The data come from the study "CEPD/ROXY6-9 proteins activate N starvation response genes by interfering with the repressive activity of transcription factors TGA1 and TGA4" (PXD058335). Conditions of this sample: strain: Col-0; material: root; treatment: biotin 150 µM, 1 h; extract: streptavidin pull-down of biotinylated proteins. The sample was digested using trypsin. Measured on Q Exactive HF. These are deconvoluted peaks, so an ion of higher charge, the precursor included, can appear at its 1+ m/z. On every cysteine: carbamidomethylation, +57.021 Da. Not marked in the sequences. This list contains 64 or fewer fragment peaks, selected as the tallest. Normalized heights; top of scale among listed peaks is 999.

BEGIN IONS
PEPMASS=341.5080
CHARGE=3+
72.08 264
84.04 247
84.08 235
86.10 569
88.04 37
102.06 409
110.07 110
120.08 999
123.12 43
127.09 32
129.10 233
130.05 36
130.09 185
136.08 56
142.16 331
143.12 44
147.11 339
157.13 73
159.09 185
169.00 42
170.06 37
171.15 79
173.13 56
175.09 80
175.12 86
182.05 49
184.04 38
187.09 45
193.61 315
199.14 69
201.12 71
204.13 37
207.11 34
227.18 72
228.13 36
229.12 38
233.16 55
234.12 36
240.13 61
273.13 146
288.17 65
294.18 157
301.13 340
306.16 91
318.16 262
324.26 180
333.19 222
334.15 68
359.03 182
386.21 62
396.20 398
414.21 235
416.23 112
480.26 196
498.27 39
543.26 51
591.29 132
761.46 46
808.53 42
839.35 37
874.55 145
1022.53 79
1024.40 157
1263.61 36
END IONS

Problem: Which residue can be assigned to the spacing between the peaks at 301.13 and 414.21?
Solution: Subtraction gives 113.08, which matches the residue mass of leucine or isoleucine (L/I) (113.08).

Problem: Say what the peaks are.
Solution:
147.11: y1
333.19: y2
480.26: y3
301.13: b2
414.21: b3
543.26: b4
129.10: y1-H2O
130.09: y1-NH3
591.29: y4-H2O
396.20: b3-H2O
273.13: a2
306.16: internal FW-CO
334.15: internal FW
84.04: Imm-E-H2O
84.08: Imm-K-NH3
86.10: Imm-L/I
102.06: Imm-E
110.07: Imm-H
120.08: Imm-F
136.08: Imm-Y
159.09: Imm-W

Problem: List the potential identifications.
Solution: HYIEFWK (99%)

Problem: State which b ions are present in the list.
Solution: b2, b3 and b4.

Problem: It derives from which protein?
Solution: Phosphoenolpyruvate carboxylase 2 (PPC2, Q5GM68), residues 350 to 356; the same sequence is also encoded elsewhere (other genes: 6).